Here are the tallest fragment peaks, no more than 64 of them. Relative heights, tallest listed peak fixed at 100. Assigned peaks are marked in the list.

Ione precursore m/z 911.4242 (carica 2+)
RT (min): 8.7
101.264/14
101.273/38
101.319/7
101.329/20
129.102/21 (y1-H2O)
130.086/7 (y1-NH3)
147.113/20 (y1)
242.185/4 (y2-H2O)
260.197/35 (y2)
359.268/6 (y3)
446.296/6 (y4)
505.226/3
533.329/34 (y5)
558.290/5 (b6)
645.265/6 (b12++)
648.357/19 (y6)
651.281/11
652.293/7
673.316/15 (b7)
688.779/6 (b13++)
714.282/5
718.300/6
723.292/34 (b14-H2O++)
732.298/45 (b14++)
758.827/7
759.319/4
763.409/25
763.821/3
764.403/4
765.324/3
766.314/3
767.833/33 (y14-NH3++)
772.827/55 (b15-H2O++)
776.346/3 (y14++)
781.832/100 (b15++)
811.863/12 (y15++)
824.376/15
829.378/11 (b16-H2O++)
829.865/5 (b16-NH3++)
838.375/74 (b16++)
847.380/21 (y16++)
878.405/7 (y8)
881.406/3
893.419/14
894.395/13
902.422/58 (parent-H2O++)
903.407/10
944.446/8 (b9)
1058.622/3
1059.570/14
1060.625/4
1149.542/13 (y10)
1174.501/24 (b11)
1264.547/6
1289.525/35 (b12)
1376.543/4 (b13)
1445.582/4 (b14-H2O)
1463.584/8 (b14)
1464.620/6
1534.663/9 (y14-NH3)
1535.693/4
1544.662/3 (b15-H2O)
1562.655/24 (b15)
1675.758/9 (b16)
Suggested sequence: KAASAEDRDDDDSSVIK
Certainty: secure
Modifications: none
Elemental formula: C72H120N22O33
Monoisotopic mass: 1820.8388 Da
Precursor mass error: -2.7 ppm
Intensity explained: 75%
Cleavages seen: 12 of 16
From protein: Uncharacterized protein (Amuc_0126, B2ULS6)
Position in protein: 751-767
Species: Akkermansia muciniphila
Neutral mass: 1820.834 Da

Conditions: The biological material was derived from Akkermansia muciniphila ATCC BAA-835. Conditions of this sample: strain: MucT (ATCC BAA-835); material: cells; medium: basal medium; treatment: vehicle control; time: 12 h. Proteins were cut into peptides with trypsin. Fragmentation: HCD; instrument: Orbitrap Exploris 480.